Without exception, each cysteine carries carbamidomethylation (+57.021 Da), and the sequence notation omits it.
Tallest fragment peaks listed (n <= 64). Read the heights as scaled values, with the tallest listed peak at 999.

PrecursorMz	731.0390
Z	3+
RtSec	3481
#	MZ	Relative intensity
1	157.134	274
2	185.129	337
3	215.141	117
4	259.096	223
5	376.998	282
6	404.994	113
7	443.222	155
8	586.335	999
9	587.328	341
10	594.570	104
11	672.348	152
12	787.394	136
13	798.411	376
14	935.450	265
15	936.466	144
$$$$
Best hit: ALEEIESGNVTIHPDPEGKR
Confidence: tentative, 60%
Alternatives: -
Fragment ions:
157.134 → a2+
185.129 → b2+
215.141 → internal TI
443.222 → b4+
586.335 → y5+
798.411 → y7+

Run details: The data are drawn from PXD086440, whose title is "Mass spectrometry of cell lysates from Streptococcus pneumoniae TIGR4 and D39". Species listed for the study: Streptococcus pneumoniae TIGR4 and Streptococcus pneumoniae D39. The proteins underwent trypsin digestion. MS used: Q Exactive HF.